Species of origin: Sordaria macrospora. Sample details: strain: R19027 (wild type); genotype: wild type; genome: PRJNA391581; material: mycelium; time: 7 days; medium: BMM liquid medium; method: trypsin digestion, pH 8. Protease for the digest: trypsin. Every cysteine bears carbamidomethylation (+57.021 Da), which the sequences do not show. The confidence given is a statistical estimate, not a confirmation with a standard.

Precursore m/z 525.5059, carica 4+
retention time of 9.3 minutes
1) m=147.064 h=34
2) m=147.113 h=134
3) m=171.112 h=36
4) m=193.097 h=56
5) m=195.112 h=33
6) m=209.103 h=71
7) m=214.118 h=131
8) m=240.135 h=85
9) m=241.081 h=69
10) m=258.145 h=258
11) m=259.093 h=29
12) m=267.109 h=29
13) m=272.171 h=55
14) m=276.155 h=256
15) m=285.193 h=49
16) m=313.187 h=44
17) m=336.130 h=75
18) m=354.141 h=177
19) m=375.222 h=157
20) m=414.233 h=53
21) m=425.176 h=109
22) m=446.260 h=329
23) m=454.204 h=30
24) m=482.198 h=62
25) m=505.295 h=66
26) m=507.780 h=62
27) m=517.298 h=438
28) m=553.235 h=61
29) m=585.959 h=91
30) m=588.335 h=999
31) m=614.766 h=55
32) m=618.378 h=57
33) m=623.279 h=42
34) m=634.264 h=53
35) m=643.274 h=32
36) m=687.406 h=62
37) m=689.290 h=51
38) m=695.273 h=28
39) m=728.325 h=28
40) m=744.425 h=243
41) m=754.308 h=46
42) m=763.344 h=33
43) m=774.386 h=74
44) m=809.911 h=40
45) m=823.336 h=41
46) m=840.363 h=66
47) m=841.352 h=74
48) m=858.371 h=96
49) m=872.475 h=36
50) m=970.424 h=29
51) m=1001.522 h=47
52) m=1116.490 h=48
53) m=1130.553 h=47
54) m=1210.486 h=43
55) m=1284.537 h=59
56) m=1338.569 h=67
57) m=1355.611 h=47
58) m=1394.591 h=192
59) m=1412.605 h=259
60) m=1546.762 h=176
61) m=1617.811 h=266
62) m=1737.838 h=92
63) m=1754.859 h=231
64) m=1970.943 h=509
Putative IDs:
#1 GASEHAGGSSKEEQGVAAAVEK | 0.99
Chemical formula: C85H139N27O35 | Calculated monoisotopic mass: 2097.9927 Da | Share of listed intensity explained: 81% | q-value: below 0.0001 | Source protein: Uncharacterized protein (SMACR_00375, A0A8S8ZR88) | Residues: 78-99 | Protein's organism: Sordaria macrospora | Precursor neutral mass: 2097.994 Da | Order not shown by the fragments: G1-A2, S3-E4, G7-S9
Ion assignments:
1) m=147.064 h=34 <n/a>
2) m=147.113 h=134 <y1>
3) m=171.112 h=36 <internal-VA>
4) m=193.097 h=56 <n/a>
5) m=195.112 h=33 <n/a>
6) m=209.103 h=71 <internal-HA>
7) m=214.118 h=131 <internal-AAA>
8) m=240.135 h=85 <n/a>
9) m=241.081 h=69 <internal-EE-18>
10) m=258.145 h=258 <y2-18>
11) m=259.093 h=29 <internal-EE>
12) m=267.109 h=29 <internal-EH>
13) m=272.171 h=55 <n/a>
14) m=276.155 h=256 <y2>
15) m=285.193 h=49 <n/a>
16) m=313.187 h=44 <internal-VAAA>
17) m=336.130 h=75 <internal-SEH-18>
18) m=354.141 h=177 <internal-SEH>
19) m=375.222 h=157 <y3>
20) m=414.233 h=53 <n/a>
21) m=425.176 h=109 <internal-ASEH>
22) m=446.260 h=329 <y4>
23) m=454.204 h=30 <a5>
24) m=482.198 h=62 <b5>
25) m=505.295 h=66 <n/a>
26) m=507.780 h=62 <n/a>
27) m=517.298 h=438 <y5>
28) m=553.235 h=61 <b6>
29) m=585.959 h=91 <n/a>
30) m=588.335 h=999 <y6>
31) m=614.766 h=55 <n/a>
32) m=618.378 h=57 <n/a>
33) m=623.279 h=42 <n/a>
34) m=634.264 h=53 <n/a>
35) m=643.274 h=32 <n/a>
36) m=687.406 h=62 <y7>
37) m=689.290 h=51 <n/a>
38) m=695.273 h=28 <n/a>
39) m=728.325 h=28 <n/a>
40) m=744.425 h=243 <y8>
41) m=754.308 h=46 <b9>
42) m=763.344 h=33 <n/a>
43) m=774.386 h=74 <n/a>
44) m=809.911 h=40 <n/a>
45) m=823.336 h=41 <b10-18>
46) m=840.363 h=66 <n/a>
47) m=841.352 h=74 <b10>
48) m=858.371 h=96 <n/a>
49) m=872.475 h=36 <y9>
50) m=970.424 h=29 <n/a>
51) m=1001.522 h=47 <y10>
52) m=1116.490 h=48 <n/a>
53) m=1130.553 h=47 <y11>
54) m=1210.486 h=43 <b13-17>
55) m=1284.537 h=59 <n/a>
56) m=1338.569 h=67 <b14-17>
57) m=1355.611 h=47 <n/a>
58) m=1394.591 h=192 <b15-18>
59) m=1412.605 h=259 <b15>
60) m=1546.762 h=176 <y16>
61) m=1617.811 h=266 <y17>
62) m=1737.838 h=92 <y18-17>
63) m=1754.859 h=231 <y18>
64) m=1970.943 h=509 <y20>